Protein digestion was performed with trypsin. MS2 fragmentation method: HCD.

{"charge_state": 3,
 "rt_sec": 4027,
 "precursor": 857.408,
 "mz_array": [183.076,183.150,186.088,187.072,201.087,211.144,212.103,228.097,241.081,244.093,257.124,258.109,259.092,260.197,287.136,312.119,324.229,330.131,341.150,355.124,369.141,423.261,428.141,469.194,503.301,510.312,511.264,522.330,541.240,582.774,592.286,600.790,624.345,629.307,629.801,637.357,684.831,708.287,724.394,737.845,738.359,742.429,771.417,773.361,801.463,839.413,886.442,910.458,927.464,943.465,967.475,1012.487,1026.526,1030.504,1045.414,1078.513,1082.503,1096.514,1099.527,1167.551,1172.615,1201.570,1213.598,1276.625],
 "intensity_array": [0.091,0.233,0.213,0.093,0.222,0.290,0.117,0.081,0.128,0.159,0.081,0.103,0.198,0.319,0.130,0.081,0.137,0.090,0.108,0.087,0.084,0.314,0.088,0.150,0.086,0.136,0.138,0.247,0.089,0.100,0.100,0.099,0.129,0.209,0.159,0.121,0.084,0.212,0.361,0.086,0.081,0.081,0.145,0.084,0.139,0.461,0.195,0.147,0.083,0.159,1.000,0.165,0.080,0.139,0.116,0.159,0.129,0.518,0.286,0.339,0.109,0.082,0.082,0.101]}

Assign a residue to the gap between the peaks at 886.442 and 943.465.
That is a gap of 57.023, so it matches glycine (G) (residue mass 57.021).

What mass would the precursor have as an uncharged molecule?
It is 2569.202 Da, since (m/z − 1.00728) × 3 gives that value.

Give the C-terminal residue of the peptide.
It is lysine (K).

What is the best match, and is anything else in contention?
LPIWNFDGSSTGQAEGADSDVYLK
Estimated confidence: confident

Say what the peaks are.
y2 260.197; y3 423.261; y4 522.330; y5 637.357; y6 724.394; y7 839.413; y8 910.458; y9 967.475; y10 1096.514; y11 1167.551; b2 211.144; b3 324.229; b4 510.312; b5 624.345; b6 771.417; b7 886.442; b8 943.465; b9 1030.504; y10-H2O 1078.513; b9-H2O 1012.487; b10-H2O 1099.527; b11-NH3 1201.570; a2 183.150; int. AE-H2O 183.076; int. GQ 186.088; int. EG 187.072; int. AE 201.087; int. GAD 244.093; int. GQA 257.124; int. AEG 258.109; int. TGQ 287.136; int. PIWN 511.264; int. PIWNFD 773.361

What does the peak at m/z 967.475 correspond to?
That peak, m/z 967.475, is y9: the last 9 residues (GADSDVYLK), charge 1+.

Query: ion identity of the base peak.
The ion y9 gives the peak at m/z 967.475; it corresponds to the last 9 residues (GADSDVYLK), charge 1+.

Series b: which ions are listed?
b2, b3, b4, b5, b6, b7, b8 and b9.